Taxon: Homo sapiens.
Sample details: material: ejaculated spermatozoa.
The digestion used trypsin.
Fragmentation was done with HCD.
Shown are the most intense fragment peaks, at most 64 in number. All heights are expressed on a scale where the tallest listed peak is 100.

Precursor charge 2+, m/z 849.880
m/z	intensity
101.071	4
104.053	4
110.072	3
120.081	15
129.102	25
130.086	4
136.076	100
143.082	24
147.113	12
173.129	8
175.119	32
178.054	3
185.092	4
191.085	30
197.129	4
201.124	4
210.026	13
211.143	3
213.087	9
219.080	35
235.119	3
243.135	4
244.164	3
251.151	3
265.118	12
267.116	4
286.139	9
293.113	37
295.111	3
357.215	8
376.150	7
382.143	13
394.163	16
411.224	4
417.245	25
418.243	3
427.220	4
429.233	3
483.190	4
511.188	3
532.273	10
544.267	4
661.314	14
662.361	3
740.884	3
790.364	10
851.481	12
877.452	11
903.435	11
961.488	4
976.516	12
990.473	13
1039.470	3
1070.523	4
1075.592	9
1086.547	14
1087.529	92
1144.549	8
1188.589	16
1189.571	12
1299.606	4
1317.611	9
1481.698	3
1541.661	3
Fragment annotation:
* 136.076 = immonium Y
* 1087.529 = y9
* 293.113 = int(YE)
* 219.080 = b2
* 175.119 = y1
* 191.085 = a2
* 417.245 = y3
* 394.163 = int(YET)
* 661.314 = y5
* 990.473 = y8
* 382.143 = b3
* 265.118 = int(YE-CO)
* 903.435 = y7
* 790.364 = y6
* 532.273 = y4
* 1317.611 = y11
* 286.139 = int(TPS)
* 173.129 = int(SL-CO)
* 376.150 = int(YET-H2O)
* 243.135 = int(LE)
* 427.220 = int(PSLE)
* 544.267 = y9^2
* 185.092 = int(PS)
* 201.124 = int(SL)
* 483.190 = a4
* 104.053 = immonium M
* 1299.606 = y11-H2O
* 267.116 = int(MY-CO)
* 511.188 = b4
* 295.111 = int(MY)
Best match: SMYETPSLEQ[+0.9840]DLER - 99%
Matched intensity: 66%; Cleavages seen: 11 of 13; From protein: Angiotensin-converting enzyme (ACE, P12821); Protein positions: 827-840; Protein's organism: Homo sapiens; Stretches of unproven order: S1-M2, L12-E13